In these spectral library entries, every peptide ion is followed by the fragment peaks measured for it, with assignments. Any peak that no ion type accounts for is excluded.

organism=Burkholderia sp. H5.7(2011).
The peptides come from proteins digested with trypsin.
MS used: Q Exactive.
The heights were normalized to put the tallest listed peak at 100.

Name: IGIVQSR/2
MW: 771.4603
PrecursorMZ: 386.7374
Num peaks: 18
72.081 10 Imm-V
84.045 1 Imm-Q-NH3
86.097 100 Imm-L/I
101.071 2 Imm-Q
143.118 6 a2
158.092 2 y1-NH3
171.113 7 b2
175.119 10 y1
185.165 4 int. IV-CO
213.159 2 int. IV
228.134 2 int. VQ
262.150 2 y2
284.197 1 b3
373.181 2 y3-NH3
390.209 6 y3
489.277 10 y4
602.361 3 y5
659.384 7 y6
P(correct): 0.98

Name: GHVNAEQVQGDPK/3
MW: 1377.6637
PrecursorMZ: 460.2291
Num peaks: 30
101.072 16 Imm-Q
102.056 14 Imm-E
110.072 3 Imm-H
129.103 13 y1-H2O
147.113 10 y1
186.088 3 int. NA
195.088 15 b2
226.155 13 y2-H2O
228.134 6 int. QV
244.166 100 y2
294.155 12 b3
301.114 7 int. QGD
304.643 4 b6++
400.183 4 int. VQGD
408.200 11 b4
416.214 11 y4
451.244 5 a5
462.209 4 b5-NH3
479.237 30 b5
526.263 6 y5-H2O
527.248 6 y5-NH3
544.274 15 y5
580.289 3 a6
591.250 4 b6-NH3
608.279 26 b6
643.341 13 y6
718.333 3 b7-H2O
719.313 4 b7-NH3
736.338 22 b7
771.398 3 y7
P(correct): 0.99

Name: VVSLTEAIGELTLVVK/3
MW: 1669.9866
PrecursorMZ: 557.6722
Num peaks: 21
129.103 25 y1-H2O
147.113 22 y1
159.077 7 int. GE-CO
171.149 55 a2
173.129 23 y3++
187.072 13 int. GE
199.145 30 b2
215.140 11 int. LT
246.182 13 y2
300.157 8 int. IGE
302.135 10 int. TEA
314.207 7 int. TLV
345.252 8 y3
458.333 11 y4
559.380 29 y5
629.361 11 b6
672.466 36 y6
700.384 9 b7
801.516 11 y7
858.531 100 y8
971.612 11 y9
P(correct): 0.99

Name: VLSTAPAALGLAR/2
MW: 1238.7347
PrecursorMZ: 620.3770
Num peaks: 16
86.097 33 Imm-L/I
171.113 4 int. LG
175.119 8 y1
185.165 35 a2
213.160 19 b2
240.135 3 int. APA
341.182 3 int. TAPA
357.177 5 int. STAP
384.740 13 y8++
416.262 6 y4
529.347 4 y5
671.420 4 y7
768.473 100 y8
839.511 15 y9
940.559 13 y10
1027.591 45 y11
P(correct): 0.99

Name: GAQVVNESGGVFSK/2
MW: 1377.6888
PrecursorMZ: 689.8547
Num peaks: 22
101.071 93 a2
129.066 37 b2
129.102 21 y1-H2O
147.112 10 y1
200.139 10 int. QV-CO
228.134 5 int. QV
229.129 7 a3
234.144 19 y2
244.092 5 int. NE
257.124 100 b3
328.198 16 a4
356.192 39 b4
381.213 29 y3
537.301 8 y5
594.321 13 y6
616.812 8 y12-H2O++
681.356 38 y7
810.399 19 y8
907.417 5 y9-NH3
924.441 58 y9
1023.507 63 y10
1122.577 21 y11
P(correct): 0.99

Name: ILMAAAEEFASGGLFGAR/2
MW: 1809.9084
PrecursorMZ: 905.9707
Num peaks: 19
175.119 45 y1
199.181 67 a2
227.176 100 b2
274.122 31 int. MAA
303.178 25 y3
316.172 32 int. LMA
358.216 33 b3
387.208 39 int. LMAA
450.245 22 y4
500.293 18 b5
677.373 38 y7
764.408 72 y8
835.443 73 y9
982.513 64 y10
1111.557 56 y11
1240.605 47 y12
1311.638 57 y13
1382.682 31 y14
1453.704 23 y15
P(correct): 0.90